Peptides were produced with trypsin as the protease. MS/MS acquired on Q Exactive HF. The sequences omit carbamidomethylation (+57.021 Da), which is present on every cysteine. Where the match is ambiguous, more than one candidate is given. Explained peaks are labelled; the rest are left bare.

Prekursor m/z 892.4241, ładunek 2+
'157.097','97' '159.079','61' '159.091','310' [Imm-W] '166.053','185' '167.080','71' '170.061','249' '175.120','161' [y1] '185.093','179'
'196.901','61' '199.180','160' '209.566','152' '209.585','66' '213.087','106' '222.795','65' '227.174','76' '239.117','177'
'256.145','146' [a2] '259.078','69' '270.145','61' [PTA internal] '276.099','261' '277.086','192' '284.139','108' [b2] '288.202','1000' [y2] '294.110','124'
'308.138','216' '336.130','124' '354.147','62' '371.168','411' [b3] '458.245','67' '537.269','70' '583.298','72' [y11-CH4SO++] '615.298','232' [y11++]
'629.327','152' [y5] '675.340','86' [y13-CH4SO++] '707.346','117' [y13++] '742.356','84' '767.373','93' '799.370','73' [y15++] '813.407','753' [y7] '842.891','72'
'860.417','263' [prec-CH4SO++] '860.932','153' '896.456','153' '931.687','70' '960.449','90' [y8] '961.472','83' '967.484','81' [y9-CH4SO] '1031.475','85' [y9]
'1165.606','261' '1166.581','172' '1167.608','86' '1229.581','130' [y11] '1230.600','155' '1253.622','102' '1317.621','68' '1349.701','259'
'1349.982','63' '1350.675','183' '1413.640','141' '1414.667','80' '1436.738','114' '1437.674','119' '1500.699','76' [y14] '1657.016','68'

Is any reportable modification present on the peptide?
Yes. Reportable: oxidation on M9.

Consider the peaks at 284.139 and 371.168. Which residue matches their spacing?
gap=87.029; residue=serine (S); residue mass=87.032

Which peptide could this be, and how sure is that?
WPSPSPTAM[+15.9949]PSPEDLR (prob. 0.99)